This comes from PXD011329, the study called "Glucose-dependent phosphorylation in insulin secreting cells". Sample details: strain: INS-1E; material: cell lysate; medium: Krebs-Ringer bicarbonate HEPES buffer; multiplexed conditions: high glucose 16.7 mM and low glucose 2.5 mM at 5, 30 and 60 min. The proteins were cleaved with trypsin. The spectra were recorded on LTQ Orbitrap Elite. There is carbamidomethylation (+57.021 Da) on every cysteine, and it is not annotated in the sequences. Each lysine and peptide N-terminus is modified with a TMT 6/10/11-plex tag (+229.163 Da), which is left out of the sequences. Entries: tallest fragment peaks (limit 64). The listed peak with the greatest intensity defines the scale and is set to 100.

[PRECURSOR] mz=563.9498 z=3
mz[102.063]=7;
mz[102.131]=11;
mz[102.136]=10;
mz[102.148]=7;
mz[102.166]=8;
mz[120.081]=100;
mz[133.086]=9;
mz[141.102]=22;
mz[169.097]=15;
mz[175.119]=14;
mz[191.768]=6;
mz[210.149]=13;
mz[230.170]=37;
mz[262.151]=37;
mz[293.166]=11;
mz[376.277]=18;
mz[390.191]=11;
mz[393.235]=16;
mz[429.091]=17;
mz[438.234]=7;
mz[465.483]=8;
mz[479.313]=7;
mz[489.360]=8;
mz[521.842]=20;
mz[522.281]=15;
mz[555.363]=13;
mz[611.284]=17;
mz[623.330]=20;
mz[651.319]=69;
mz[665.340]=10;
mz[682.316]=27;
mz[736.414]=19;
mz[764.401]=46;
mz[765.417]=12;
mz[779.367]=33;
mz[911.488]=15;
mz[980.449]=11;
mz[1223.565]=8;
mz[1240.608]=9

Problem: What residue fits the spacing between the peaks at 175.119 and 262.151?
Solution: The gap is 87.032, which matches serine (S), residue mass 87.032.

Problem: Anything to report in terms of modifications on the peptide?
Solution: No modification to report.

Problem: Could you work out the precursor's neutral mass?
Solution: Mass (neutral) 1688.828 Da, computed as (m/z − 1.00728) × 3.

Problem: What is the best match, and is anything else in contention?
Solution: YEELFPAFSDSR [secure]

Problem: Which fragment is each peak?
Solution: imm F (120.081), internal-PA-CO (141.102), internal-PA (169.097), y1 (175.119), tag ion (230.170), y2 (262.151), y7++ (390.191), b1 (393.235), b2 (522.281), y5 (611.284), a3 (623.330), b3 (651.319), y6 (682.316), a4 (736.414), b4 (764.401), y7 (779.367), b5 (911.488)

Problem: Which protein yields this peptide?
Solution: Alpha-soluble NSF attachment protein (Napa, P54921), residues 228 to 239.

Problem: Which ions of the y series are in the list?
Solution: y1, y2, y5, y6 and y7.

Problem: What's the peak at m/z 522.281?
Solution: The annotation at m/z 522.281 is b2, which stands for the first 2 residues (YE), charge 1+.